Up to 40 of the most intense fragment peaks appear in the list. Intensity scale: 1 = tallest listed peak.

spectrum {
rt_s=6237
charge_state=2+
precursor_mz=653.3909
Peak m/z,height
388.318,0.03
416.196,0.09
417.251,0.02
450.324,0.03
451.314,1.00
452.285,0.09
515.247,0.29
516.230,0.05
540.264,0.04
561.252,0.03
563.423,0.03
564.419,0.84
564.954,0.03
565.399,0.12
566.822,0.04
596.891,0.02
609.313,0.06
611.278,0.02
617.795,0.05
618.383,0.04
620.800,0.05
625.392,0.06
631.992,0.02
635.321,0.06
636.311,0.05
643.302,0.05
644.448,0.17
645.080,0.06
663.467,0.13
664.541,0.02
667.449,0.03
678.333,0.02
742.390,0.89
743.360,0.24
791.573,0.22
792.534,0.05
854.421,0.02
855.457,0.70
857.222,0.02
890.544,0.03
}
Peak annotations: 451.31 (y1); 564.42 (y2); 663.47 (y3); 416.20 (b3); 515.25 (b4); 643.30 (b5); 742.39 (b6); 855.46 (b7)
What it could be:
1) [Acetyl]-MELVQVLK[TMTpro] [99%]
Mods: acetylation on the N-terminus and a TMTpro tag on K8; Monoisotopic mass: 1304.7698 Da; Precursor error: -2.0 ppm; Intensity explained: 69%; Cleavages seen: 5 of 7; Source protein: NADH dehydrogenase [ubiquinone] 1 alpha subcomplex subunit 12 (NDUFA12, Q9UI09); Species: Homo sapiens; Measured neutral mass: 1304.767 Da

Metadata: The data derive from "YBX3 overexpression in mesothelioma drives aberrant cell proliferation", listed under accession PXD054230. Source organism: Homo sapiens. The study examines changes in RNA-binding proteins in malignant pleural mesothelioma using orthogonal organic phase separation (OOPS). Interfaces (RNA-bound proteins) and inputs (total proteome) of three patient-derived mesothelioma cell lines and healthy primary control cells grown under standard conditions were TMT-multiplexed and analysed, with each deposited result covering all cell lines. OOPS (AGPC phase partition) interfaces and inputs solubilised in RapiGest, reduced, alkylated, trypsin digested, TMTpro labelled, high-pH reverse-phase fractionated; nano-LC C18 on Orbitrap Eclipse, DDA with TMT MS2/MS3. The sample: material: cultured cells; mixed conditions: mesothelioma patient-derived cell lines 7T, 8T, 13T and healthy primary control cells. Enzymatic digestion was performed using trypsin. For these spectra the fragmentation method was CID.